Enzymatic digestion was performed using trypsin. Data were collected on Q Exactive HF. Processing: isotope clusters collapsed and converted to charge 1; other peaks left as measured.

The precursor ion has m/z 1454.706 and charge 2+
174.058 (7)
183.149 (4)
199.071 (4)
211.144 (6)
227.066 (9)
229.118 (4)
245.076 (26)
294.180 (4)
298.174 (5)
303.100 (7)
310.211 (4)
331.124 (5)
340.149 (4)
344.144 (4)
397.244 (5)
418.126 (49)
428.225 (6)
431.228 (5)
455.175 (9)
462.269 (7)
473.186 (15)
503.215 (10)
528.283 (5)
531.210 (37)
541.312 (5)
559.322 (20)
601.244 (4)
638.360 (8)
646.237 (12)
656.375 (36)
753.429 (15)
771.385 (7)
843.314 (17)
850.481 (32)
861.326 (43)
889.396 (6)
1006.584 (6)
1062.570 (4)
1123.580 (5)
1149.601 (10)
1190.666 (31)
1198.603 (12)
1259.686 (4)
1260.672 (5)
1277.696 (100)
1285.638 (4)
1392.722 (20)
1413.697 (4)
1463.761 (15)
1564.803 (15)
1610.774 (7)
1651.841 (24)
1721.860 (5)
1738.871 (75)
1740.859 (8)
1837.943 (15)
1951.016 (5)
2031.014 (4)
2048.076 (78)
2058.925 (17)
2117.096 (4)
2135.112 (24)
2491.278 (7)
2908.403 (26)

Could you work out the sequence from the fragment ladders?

At charge 2+, a precursor m/z of 1454.706 gives a neutral mass of 2907.397 Da.

Reading the y ions from the C-terminus, with water plus a proton (19.018) as the start:
y2 294.180: +275.162 = a mass that would fit F + K
y4 462.269: +168.089 = a mass that would fit A + P
y5 559.322: +97.053 = P
y6 656.375: +97.053 = P
y7 753.429: +97.054 = P
y8 850.481: +97.052 = P
y9 1006.584: +156.103 = R
y11 1190.666: +184.082 = a mass that would fit P + S
y12 1277.696: +87.030 = S
y13 1392.722: +115.026 = D
y14 1463.761: +71.039 = A
y15 1564.803: +101.042 = T
y16 1651.841: +87.038 = S
y17 1738.871: +87.030 = S
y18 1837.943: +99.072 = V
y19 1951.016: +113.073 = L/I
y20 2048.076: +97.060 = P
y21 2135.112: +87.036 = S
y? 2491.278: +356.166 = a stretch of undetermined residues
Between the last y ion and the whole peptide (MH+): 417.13 = a stretch of undetermined residues

b series | from N-terminus | start H+ (1.007):
b1 174.058: +173.051 = M with the terminal +42.01
b2 303.100: +129.042 = E
b3 418.126: +115.026 = D
b4 531.210: +113.084 = L/I
b5 646.237: +115.027 = D
b7 861.326: +215.089 = a mass that would fit N + T, or Q + S
b? 2058.925: +1197.599 = a stretch of undetermined residues

b 646.237 plus y 2135.112 differs from the neutral mass plus two protons by 128.06 = Q

These steps get as far as [Acetyl]-MEDLDQSPLVSSTADS(184.082 Da)RPPPP(168.089 Da)(275.162 Da), leaving the gaps open. Any L could be I.

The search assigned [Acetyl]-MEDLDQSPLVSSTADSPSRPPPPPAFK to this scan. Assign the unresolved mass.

184.082: PS, 184.085 by calculation
168.089: PA, 168.090 by calculation
275.162: FK, 275.163 by calculation
Total: 2907.396 Da calculated, 2907.397 Da from the precursor.

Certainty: 99%
Fragment annotation: 174.058 [b(1)], 183.149 [int. PL-28], 211.144 [int. PL], 227.066 [int. ED-18], 229.118 [int. DL], 245.076 [int. ED], 294.180 [y(2)], 298.174 [int. SPL], 303.100 [b(2)], 310.211 [int. PLV], 331.124 [int. DQS], 344.144 [int. DLD], 397.244 [int. SPLV], 418.126 [b(3)], 428.225 [int. SPSR], 462.269 [y(4)], 473.186 [int. EDLD], 503.215 [a(4)], 531.210 [b(4)], 559.322 [y(5)], 646.237 [b(5)], 656.375 [y(6)], 753.429 [y(7)], 843.314 [b(7)-18], 850.481 [y(8)], 861.326 [b(7)], 1006.584 [y(9)], 1123.580 [y(22)-17(2+)], 1190.666 [y(11)], 1259.686 [y(12)-18], 1260.672 [y(12)-17], 1277.696 [y(12)], 1392.722 [y(13)], 1463.761 [y(14)], 1564.803 [y(15)], 1651.841 [y(16)], 1738.871 [y(17)], 1837.943 [y(18)], 1951.016 [y(19)], 2048.076 [y(20)], 2058.925 [b(19)], 2117.096 [y(21)-18], 2135.112 [y(21)], 2491.278 [y(24)], 2908.403 [precursor]